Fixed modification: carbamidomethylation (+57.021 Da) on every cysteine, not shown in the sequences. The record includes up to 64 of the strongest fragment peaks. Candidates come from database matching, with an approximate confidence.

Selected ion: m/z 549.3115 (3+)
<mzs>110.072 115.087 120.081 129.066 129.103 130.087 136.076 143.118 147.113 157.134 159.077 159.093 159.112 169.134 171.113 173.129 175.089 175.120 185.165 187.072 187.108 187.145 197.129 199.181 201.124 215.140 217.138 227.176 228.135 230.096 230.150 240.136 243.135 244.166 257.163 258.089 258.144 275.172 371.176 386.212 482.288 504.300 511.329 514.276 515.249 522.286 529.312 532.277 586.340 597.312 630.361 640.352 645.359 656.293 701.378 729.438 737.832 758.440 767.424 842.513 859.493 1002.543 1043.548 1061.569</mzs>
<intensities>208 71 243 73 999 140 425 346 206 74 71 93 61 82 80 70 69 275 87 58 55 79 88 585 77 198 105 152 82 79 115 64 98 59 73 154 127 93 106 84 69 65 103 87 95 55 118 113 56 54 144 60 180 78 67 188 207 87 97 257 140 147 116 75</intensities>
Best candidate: LLETKW[Oxidation]TLLQEQK
Confidence: 90%
Could also be: none close
Formula: C75H124N18O23
Monoisotopic mass: 1644.9087 Da
Matched intensity: 38%
Neutral mass: 1644.913 Da
Annotated peaks: [(147.11, "y1"), (275.17, "y2"), (532.28, "y4"), (645.36, "y5"), (758.44, "y6"), (859.49, "y7"), (1061.57, "y8"), (227.18, "b2"), (129.10, "y1-H2O"), (130.09, "y1-NH3"), (257.16, "y2-H2O"), (258.14, "y2-NH3"), (515.25, "y4-NH3"), (1043.55, "y8-H2O"), (522.29, "y8-H2O 2+"), (701.38, "y11-H2O 2+"), (199.18, "a2"), (159.09, "W immonium")]

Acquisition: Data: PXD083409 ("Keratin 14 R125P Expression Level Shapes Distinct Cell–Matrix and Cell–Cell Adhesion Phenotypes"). The origin of the sample is Homo sapiens. Recorded for this sample: material: integrin adhesion complexes from keratinocytes; time: 72 h culture; extract: DTBP-crosslinked integrin adhesion complex isolation, in-gel trypsin digestion. Proteolysis: trypsin. Instrument | Q Exactive HF.